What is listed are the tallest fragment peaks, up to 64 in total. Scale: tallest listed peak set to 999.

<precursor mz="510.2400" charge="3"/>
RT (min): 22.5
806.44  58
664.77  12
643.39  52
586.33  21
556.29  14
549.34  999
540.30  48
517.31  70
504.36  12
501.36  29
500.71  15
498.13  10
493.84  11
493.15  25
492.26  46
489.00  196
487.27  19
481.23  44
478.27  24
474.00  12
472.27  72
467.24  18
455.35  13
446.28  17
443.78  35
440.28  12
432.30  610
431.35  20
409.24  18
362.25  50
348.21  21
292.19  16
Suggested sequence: (tmt)-SDPGHYSFSM(ox)R
Reliability: 0.99
Mass error: +0.2 ppm; Intensity explained: 76%; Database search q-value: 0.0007; Protein match: Proteasome subunit beta type-8 (PSMB8, P28062); Precursor neutral mass: 1527.698 Da; Residues the ladder does not order: S1-D2, P3-G4, S7-R11
What each peak is:
362.25,b5++
432.30,b2
443.78,b6++
472.27,y7++
478.27,b7-H2O++
501.36,a3
540.30,y9-H2O++
549.34,y9++
586.33,b4
643.39,y5
806.44,y6

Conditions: Biological source: Homo sapiens. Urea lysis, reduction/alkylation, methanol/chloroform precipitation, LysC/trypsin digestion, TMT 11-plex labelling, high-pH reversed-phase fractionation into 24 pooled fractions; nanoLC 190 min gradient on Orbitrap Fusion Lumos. Sample details: run type: fraction series; strain: Jurkat; material: cells; health: T-cell acute lymphoblastic leukemia cell line; time: 4 hours; tmt channels: vehicle (DMSO) x3, ALV1 1 µM, ALV2 1 µM; fraction: 18. The protease here was trypsin. Instrument used: Orbitrap Fusion Lumos. Fragmentation used: CID. Fragment masses are of low resolution, good to about 0.5 m/z.